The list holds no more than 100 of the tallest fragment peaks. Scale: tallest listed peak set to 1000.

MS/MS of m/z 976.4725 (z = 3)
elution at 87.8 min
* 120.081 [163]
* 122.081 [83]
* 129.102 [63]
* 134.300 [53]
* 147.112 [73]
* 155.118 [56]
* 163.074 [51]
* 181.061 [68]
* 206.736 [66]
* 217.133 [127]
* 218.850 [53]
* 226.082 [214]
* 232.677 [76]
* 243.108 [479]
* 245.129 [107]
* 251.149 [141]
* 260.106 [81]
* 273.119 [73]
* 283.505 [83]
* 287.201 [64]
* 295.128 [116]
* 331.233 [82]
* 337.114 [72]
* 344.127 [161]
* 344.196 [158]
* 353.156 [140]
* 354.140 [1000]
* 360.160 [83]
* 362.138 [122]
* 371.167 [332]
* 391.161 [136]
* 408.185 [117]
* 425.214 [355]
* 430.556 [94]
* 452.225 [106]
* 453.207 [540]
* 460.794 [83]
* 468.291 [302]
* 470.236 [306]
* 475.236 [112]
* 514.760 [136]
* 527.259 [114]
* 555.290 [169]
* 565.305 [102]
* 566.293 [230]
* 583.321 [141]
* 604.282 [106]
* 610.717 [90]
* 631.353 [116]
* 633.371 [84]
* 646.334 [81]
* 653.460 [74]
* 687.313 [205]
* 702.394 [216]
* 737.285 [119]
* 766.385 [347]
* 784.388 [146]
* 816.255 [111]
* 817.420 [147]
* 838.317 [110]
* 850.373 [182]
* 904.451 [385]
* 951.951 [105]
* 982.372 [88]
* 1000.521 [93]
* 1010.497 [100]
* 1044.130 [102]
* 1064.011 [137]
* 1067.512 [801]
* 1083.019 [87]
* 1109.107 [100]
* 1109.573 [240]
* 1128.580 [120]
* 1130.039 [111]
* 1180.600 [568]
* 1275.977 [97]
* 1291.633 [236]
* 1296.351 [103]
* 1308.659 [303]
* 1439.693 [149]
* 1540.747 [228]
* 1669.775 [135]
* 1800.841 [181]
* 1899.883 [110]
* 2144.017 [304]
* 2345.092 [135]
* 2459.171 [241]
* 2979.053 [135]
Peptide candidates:
#1 QNQVISNPFVMETMQLYSDAYHIAK (99%)
Modified residues: none | Molecular formula: C130H199N33O40S2 | Precursor mass error: -1.3 ppm | Matched intensity: 70% | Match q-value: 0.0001 | Protein match: Protein GlcT (glcT, Q99UC2) | Taxon: Staphylococcus aureus | Neutral mass: 2926.396 Da
Peak annotations: 354.14 b3-NH3, 1067.51 y9, 1180.60 y10, 453.21 b4-NH3, 243.11 b2, 904.45 y8, 766.39 b7-H2O, 371.17 b3, 470.24 b4, 2144.02 y18, 1308.66 y11, 468.29 y4, 1109.57 b10-H2O, 1291.63 y11-NH3, 566.29 b5-NH3, 1540.75 y13, 702.39 y6, 226.08 b2-NH3, 1800.84 y15, 120.08 imm. F, 344.13 MET-H2O internal, 344.20 PFV internal, 1439.69 y12, 817.42 y7, 784.39 b7, 583.32 b5, 251.15 HI internal, 353.16 b3-H2O, 1064.01 y18-NH3^2+, 1669.78 y14, 2345.09 y20, 217.13 PF-CO internal, 362.14 MET internal, 631.35 y5, 475.24 PFVM internal, 1899.88 y16, 245.13 PF internal, 452.23 b4-H2O, 604.28 PFVME internal, 565.31 b5-H2O, 1010.50 b9-H2O, 360.16 VME internal, 331.23 y3, 260.11 MQ internal, 147.11 y1, 129.10 y1-H2O

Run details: The sample is from Staphylococcus aureus. The sample: extract: insoluble protein fraction, trypsin digest. The protease here was trypsin. Acquisition instrument: Q Exactive.